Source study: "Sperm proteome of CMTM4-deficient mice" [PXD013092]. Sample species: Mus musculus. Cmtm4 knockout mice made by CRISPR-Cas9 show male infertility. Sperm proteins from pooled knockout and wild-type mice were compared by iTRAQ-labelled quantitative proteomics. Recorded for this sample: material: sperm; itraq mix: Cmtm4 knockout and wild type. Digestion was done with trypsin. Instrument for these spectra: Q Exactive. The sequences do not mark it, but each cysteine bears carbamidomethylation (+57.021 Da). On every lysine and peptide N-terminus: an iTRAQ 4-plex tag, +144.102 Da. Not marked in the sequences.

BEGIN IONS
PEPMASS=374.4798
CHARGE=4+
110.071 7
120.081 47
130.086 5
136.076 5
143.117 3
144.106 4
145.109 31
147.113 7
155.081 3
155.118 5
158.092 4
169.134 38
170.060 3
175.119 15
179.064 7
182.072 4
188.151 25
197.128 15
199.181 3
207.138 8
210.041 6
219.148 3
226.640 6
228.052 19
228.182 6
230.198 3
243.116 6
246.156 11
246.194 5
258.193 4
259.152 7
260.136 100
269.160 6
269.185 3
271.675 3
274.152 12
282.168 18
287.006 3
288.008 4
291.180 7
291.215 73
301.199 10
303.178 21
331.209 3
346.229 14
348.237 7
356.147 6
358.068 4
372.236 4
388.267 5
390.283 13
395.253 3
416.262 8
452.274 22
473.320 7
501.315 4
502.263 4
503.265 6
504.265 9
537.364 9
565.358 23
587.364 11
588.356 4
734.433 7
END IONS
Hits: {"HLGLPVFNT(-h2o)VK": 0.90}
Molecular formula: C66[13C]6H115N17[15N]2O15 | Share of listed intensity explained: 38% | Bond coverage: 9 of 10 | Precursor neutral mass: 1493.890 Da | Stretches of unproven order: P5-V6
Interpreted peaks: y1 291.215; y2 390.283; y3 473.320; y4 587.364; y5 734.433; b1 282.168; b2 395.253; b3 452.274; b3^2 226.640; b4 565.358; b6-H2O^2 372.236; a4 537.364; imm H 110.071; imm F 120.081; tag ion 145.109